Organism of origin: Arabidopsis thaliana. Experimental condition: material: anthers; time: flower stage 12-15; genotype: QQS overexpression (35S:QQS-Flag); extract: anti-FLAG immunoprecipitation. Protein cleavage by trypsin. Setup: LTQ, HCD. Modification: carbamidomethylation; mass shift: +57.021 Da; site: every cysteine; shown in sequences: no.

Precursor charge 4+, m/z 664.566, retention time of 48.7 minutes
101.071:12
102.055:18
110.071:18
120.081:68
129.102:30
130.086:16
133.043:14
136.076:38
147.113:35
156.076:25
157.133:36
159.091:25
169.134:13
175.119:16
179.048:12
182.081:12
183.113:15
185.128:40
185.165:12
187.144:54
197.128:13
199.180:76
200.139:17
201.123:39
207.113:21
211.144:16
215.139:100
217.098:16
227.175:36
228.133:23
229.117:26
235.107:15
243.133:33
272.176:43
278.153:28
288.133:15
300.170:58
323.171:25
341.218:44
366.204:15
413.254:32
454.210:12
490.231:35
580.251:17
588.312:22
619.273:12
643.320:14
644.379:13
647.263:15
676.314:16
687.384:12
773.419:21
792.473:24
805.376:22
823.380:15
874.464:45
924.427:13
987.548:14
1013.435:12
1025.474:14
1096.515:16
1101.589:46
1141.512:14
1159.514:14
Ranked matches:
- LETARPEGGELDDICDQIHEVMK (confidence 0.60)
Precursor neutral mass: 2654.235 Da
Identified fragments:
101.071:12 Q immonium
102.055:18 E immonium
110.071:18 H immonium
120.081:68 unknown
129.102:30 y(1)-H2O
130.086:16 y(1)-NH3
133.043:14 C(cam) immonium
136.076:38 unknown
147.113:35 y(1)
156.076:25 unknown
157.133:36 unknown
159.091:25 unknown
169.134:13 unknown
175.119:16 unknown
179.048:12 unknown
182.081:12 unknown
183.113:15 unknown
185.128:40 unknown
185.165:12 unknown
187.144:54 unknown
197.128:13 unknown
199.180:76 unknown
200.139:17 unknown
201.123:39 unknown
207.113:21 unknown
211.144:16 unknown
215.139:100 a(2)
217.098:16 unknown
227.175:36 unknown
228.133:23 unknown
229.117:26 unknown
235.107:15 unknown
243.133:33 b(2)
272.176:43 unknown
278.153:28 y(2)
288.133:15 unknown
300.170:58 unknown
323.171:25 unknown
341.218:44 unknown
366.204:15 unknown
413.254:32 unknown
454.210:12 unknown
490.231:35 unknown
580.251:17 unknown
588.312:22 unknown
619.273:12 unknown
643.320:14 y(5)
644.379:13 unknown
647.263:15 unknown
676.314:16 unknown
687.384:12 unknown
773.419:21 unknown
792.473:24 unknown
805.376:22 unknown
823.380:15 unknown
874.464:45 unknown
924.427:13 unknown
987.548:14 unknown
1013.435:12 unknown
1025.474:14 unknown
1096.515:16 unknown
1101.589:46 unknown
1141.512:14 y(9)-H2O
1159.514:14 y(9)
Further peaks fit a co-eluting peptide: IINLTELELNR [z=2] - y(1) 175.119, b(2) 227.175, b(3) 341.218, y(6) 773.419, y(7) 874.464, y(8) 987.548, y(9) 1101.589